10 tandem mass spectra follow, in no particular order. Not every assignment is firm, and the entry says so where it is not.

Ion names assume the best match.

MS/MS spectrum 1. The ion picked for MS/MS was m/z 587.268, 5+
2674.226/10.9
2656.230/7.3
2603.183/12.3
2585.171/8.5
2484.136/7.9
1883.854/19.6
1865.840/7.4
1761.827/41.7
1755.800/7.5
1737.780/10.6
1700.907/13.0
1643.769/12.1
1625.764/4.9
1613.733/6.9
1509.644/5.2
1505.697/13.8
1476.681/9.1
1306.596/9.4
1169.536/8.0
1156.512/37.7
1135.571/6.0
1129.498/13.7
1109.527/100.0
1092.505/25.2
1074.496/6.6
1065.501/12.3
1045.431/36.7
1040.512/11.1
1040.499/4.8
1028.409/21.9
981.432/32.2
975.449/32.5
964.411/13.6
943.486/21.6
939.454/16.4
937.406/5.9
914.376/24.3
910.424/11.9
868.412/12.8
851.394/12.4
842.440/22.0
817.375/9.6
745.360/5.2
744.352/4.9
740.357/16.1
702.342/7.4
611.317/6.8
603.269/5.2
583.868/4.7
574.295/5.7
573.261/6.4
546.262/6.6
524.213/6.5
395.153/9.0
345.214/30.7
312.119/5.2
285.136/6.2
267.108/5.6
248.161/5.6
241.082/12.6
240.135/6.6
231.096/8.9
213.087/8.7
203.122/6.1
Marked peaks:
248.161,y2
345.214,y3
611.317,y5
740.357,y6
868.412,y7
939.454,y8
1040.499,y9
1169.536,y10
1306.596,y11
1643.769,y14
2603.183,y22
2674.226,y23
851.394,y7-NH3
745.360,y13-NH3++
1625.764,y14-H2O
1755.800,y15-NH3
1883.854,y16-H2O
2484.136,y21-H2O
2585.171,y22-H2O
2656.230,y23-H2O
241.082,b2-H2O
312.119,b3-H2O
914.376,b8-H2O
1509.644,b13-H2O
231.096,a2
583.868,precursor-NH3^5
524.213,QEEH internal
Peptide candidates:
1. EEATEKEDVEEHTVHETAQEEHPTK | 0.99

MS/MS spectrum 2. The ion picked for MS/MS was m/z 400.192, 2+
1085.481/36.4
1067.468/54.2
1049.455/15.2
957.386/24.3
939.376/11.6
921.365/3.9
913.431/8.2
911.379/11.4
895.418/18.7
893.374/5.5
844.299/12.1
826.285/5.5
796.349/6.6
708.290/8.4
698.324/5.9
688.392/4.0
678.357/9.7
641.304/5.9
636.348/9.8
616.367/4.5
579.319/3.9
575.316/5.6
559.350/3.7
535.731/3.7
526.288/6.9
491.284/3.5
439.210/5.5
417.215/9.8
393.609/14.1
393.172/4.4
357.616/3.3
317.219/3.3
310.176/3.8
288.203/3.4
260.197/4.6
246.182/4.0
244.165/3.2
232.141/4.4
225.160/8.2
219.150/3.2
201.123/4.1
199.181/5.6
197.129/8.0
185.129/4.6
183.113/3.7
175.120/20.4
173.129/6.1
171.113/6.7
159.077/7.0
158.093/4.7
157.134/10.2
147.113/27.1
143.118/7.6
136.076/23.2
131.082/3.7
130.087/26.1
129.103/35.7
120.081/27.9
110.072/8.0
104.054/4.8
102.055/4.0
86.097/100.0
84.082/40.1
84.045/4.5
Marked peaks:
175.120,y1
232.141,y2
641.304,y5
698.324,y6
159.077,b2
158.093,y1-NH3
131.082,a2
120.081,imm. F
Peptide candidates:
1. TGDFFGR | 0.90

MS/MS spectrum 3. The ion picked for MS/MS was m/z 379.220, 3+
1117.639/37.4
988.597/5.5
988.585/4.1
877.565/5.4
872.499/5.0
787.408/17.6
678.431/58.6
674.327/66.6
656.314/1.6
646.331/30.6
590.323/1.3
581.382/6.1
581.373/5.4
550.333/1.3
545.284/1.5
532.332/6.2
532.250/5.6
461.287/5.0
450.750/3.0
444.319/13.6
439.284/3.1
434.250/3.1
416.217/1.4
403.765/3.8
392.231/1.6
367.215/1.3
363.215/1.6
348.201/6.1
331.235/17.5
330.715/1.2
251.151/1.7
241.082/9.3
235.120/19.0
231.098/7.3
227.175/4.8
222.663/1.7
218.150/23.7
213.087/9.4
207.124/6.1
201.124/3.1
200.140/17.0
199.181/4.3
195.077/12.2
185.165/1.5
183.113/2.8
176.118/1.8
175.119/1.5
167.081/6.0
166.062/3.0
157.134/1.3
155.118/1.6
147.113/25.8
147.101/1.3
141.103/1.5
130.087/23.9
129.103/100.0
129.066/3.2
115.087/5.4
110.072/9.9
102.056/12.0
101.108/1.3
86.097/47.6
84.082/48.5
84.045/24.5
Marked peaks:
147.113,y1
218.150,y2
331.235,y3
444.319,y4
222.663,y4++
581.373,y5
678.431,y6
403.765,y7++
877.565,y8
439.284,y8++
129.103,y1-H2O
130.087,y1-NH3
200.140,y2-H2O
201.124,y2-NH3
988.597,y9-H2O
241.082,b2-H2O
674.327,b6-H2O
787.408,b7-H2O
450.750,b8-H2O++
102.056,a1
231.098,a2
199.181,IL-CO internal
207.124,PH-CO internal
227.175,IL internal
235.120,PH internal
251.151,HI internal
348.201,PHI internal
363.215,KPH internal
434.250,AKPH internal
461.287,PHIL internal
84.045,imm. E-H2O
84.082,imm. K-NH3
86.097,imm. L/I
101.108,imm. K
110.072,imm. H
Peptide candidates:
1. EEAKPHILAK | 0.99

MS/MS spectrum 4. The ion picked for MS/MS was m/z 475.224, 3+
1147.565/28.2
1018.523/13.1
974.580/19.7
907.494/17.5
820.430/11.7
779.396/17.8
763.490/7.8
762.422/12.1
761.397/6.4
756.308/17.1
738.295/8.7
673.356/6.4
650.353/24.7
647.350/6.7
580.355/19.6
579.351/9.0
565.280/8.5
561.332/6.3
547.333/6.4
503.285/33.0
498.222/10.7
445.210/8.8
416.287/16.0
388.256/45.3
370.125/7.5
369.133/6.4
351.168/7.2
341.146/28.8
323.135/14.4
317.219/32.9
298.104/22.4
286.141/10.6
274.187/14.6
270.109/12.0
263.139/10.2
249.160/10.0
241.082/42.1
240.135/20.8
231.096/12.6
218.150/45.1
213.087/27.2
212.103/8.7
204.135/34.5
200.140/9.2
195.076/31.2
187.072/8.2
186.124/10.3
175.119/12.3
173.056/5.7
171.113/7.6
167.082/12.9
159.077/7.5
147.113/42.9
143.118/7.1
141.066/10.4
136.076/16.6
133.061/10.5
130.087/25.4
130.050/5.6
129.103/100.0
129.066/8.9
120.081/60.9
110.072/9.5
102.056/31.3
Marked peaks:
147.113,y1
218.150,y2
388.256,y4
503.285,y5
650.353,y6
779.396,y7
907.494,y8
129.103,y1-H2O
130.087,y1-NH3
200.140,y2-H2O
1018.523,y9-H2O
1147.565,y10-H2O
241.082,b2-H2O
370.125,b3-H2O
756.308,b6-H2O
102.056,a1
231.096,a2
143.118,GL-CO internal
171.113,GL internal
173.056,DG internal
286.141,DGL internal
120.081,imm. F
Peptide candidates:
1. EEEEKEFDGLAK | 0.99

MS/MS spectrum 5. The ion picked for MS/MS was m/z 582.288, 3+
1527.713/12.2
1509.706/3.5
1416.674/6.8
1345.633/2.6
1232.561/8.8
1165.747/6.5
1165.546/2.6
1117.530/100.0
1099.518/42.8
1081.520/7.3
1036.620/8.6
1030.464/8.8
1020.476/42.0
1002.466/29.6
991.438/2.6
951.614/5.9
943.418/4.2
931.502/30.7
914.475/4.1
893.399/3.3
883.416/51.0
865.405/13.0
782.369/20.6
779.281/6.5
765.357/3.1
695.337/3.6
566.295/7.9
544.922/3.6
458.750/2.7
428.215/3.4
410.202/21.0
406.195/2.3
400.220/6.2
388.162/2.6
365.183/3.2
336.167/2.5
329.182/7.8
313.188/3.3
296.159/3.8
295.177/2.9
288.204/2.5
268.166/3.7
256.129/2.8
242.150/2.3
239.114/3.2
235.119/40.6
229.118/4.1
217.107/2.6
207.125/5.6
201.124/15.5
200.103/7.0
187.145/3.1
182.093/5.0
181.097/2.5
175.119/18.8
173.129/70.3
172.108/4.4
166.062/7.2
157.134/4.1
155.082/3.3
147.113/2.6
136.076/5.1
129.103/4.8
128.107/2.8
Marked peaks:
175.119,y1
566.295,y4
695.337,y5
782.369,y6
883.416,y7
1020.476,y8
1117.530,y9
1232.561,y10
1345.633,y11
1416.674,y12
201.124,b2
329.182,b3
400.220,b4
865.405,y7-H2O
1002.466,y8-H2O
1099.518,y9-H2O
1527.713,y13-NH3
173.129,a2
172.108,QA-CO internal
200.103,QA internal
207.125,PH-CO internal
229.118,ID internal
235.119,PH internal
239.114,HT internal
242.150,LQ internal
313.188,LQA internal
336.167,PHT internal
428.215,QAID internal
136.076,imm. Y
Peptide candidates:
1. SLQAIDPHTSEYIDR | 0.99

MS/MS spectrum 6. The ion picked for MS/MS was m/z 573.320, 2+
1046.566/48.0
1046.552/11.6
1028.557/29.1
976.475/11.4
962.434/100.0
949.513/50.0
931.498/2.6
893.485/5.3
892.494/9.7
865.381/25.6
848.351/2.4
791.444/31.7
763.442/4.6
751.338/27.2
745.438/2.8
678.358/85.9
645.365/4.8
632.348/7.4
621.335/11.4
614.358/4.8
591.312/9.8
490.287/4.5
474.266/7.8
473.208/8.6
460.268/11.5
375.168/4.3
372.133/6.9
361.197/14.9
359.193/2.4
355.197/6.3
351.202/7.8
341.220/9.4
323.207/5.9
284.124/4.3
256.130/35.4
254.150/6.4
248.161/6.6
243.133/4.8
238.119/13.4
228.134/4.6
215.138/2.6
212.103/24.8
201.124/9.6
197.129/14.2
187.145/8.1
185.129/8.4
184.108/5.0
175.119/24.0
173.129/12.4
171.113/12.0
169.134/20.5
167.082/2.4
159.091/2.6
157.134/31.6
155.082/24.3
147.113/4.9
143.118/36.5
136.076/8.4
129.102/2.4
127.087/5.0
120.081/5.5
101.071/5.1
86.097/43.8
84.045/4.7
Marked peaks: nothing assigned
Peptide candidates: unassigned

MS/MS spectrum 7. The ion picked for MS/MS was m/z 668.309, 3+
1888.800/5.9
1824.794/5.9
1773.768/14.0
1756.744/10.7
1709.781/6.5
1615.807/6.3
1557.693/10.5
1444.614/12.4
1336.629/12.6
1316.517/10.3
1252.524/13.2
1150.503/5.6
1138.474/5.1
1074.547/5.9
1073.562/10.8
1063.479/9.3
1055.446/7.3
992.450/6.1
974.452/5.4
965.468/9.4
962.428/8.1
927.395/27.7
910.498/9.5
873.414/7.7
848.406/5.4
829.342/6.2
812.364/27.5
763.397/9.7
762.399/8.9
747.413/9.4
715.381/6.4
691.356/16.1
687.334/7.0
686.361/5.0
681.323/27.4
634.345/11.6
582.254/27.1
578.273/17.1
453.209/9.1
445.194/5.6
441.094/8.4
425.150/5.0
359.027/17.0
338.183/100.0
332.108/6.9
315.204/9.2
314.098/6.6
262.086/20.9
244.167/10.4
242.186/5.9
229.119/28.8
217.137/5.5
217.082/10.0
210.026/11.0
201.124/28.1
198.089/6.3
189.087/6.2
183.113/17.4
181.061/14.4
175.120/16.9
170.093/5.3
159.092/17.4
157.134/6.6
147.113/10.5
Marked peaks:
175.120,y1
338.183,y2
453.209,y3
582.254,y4
681.323,y5
812.364,y6
927.395,y7
1055.446,y8
1316.517,y10
1444.614,y11
1557.693,y12
1773.768,y14
1888.800,y15
229.119,b2
445.194,b4
686.361,b6
1252.524,y10-CH4SO
1709.781,y14-CH4SO
1756.744,y14-NH3
201.124,a2
189.087,SE-CO internal
217.082,SE internal
242.186,LK internal
262.086,NM(ox) internal
314.098,DSE-H2O internal
332.108,DSE internal
Peptide candidates:
1. LDSELKNM(ox)QDMVEDYR with an M+1 precursor | 0.90

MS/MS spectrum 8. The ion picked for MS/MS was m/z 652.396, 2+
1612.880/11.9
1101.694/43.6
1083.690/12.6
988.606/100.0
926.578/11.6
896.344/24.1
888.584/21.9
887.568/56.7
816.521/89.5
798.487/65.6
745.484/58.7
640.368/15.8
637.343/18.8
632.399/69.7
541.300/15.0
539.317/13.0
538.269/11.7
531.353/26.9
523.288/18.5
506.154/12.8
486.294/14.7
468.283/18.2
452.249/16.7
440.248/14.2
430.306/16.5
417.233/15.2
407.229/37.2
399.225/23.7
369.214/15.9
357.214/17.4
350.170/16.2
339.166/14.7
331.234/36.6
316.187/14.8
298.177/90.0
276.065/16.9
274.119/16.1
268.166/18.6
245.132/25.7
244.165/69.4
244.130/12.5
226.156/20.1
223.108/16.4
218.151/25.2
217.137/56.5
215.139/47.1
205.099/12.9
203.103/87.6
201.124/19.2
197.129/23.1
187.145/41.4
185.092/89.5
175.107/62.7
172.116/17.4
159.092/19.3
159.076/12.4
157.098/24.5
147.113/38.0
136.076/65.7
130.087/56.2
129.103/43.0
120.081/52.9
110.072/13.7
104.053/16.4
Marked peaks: nothing assigned
Peptide candidates: no peptide assigned

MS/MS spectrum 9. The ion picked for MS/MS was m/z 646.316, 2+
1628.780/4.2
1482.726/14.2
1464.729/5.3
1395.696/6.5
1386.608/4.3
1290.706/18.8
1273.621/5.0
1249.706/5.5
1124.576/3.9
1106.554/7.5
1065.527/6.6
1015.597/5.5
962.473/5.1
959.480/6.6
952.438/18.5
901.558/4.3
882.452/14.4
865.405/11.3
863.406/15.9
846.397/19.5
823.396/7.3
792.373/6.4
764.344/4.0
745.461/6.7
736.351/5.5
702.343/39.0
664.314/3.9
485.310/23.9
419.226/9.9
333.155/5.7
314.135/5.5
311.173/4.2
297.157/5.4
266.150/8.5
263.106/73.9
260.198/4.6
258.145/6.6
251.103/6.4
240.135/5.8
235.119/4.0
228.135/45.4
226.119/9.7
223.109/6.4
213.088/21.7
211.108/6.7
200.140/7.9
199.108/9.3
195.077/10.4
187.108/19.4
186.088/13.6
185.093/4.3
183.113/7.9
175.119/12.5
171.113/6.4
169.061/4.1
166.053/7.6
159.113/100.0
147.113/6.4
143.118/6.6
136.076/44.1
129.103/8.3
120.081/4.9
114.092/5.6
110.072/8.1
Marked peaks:
175.119,y1
846.397,y7
959.480,y8
1106.554,y9
186.088,b2
333.155,b3
169.061,b2-NH3
120.081,imm. F
Peptide candidates:
1. GQFLGEEEVQR | 0.75

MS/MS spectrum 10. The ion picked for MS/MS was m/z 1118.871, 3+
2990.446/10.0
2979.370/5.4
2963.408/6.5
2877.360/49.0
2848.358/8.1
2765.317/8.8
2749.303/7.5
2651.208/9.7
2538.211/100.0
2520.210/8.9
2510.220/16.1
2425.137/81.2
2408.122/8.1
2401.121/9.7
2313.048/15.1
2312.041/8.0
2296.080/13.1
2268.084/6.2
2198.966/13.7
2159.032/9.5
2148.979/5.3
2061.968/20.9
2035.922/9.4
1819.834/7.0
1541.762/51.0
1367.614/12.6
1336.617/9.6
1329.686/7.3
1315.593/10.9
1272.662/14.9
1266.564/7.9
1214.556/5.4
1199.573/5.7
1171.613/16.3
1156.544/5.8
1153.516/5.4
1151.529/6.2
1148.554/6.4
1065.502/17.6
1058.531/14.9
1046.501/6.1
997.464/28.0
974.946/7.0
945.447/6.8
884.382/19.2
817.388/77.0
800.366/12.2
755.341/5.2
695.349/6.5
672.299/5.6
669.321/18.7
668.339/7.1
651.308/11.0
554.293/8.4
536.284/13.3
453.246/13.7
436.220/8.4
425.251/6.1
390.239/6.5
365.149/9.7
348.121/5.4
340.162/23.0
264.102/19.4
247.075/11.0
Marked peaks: nothing assigned
Peptide candidates: unidentified

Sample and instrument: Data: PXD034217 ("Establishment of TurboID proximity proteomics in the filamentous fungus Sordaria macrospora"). Sample organism: Sordaria macrospora. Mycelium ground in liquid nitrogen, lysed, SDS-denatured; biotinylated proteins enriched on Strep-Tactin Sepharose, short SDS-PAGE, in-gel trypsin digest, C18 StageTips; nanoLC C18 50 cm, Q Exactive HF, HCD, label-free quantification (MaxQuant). The proteins were cleaved with trypsin. Data acquired on Q Exactive HF. Note that fragments of known charge are reported as if singly charged.